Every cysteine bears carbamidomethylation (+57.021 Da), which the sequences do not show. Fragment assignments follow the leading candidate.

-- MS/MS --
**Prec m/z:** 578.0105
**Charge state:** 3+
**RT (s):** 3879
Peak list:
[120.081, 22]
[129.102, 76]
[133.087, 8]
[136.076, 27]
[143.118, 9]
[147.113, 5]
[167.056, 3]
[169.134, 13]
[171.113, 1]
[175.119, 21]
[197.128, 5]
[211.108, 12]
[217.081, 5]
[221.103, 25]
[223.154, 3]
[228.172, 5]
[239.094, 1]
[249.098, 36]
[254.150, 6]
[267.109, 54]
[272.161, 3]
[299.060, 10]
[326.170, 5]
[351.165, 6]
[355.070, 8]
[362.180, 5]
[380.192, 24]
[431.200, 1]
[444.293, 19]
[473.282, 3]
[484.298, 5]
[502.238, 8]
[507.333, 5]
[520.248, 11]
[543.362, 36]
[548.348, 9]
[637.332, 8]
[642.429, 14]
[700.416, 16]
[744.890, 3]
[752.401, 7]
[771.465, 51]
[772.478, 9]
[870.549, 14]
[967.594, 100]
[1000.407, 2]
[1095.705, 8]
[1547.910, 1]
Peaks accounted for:
143.118	int AV-CO
169.134	int PV-CO
171.113	int AV
175.119	y1
197.128	int PV
228.172	int VK
249.098	b2-H2O
254.150	int ISA-H2O
267.109	b2
272.161	int ISA
326.170	int PVE
362.180	b3-H2O
380.192	b3
444.293	y4
484.298	y9(2+)
520.248	b5-H2O
543.362	y5
548.348	y10(2+)
637.332	b6
642.429	y6
870.549	y8
967.594	y9
Top hit: EHISAVKPVEVVGVIR (near certain, 99%)
Calculated monoisotopic mass: 1731.0043 Da; Precursor error: +3.1 ppm; Explained intensity: 55%; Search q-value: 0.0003; Precursor neutral mass: 1731.010 Da

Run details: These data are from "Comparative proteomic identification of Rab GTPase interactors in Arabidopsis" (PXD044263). The sample analysed here came from Arabidopsis thaliana. Recorded for this sample: strain: Col-0; material: roots; treatment: naphthyl acetic acid; dose: 5 µM; time: 3 days after treatment (17 days growth); medium: 0.3x Murashige and Skoog, 1% sucrose, liquid; extract: anti-GFP co-immunoprecipitation of crosslinked microsomes. Enzyme used for proteolysis: trypsin. The measurements were made on Q Exactive.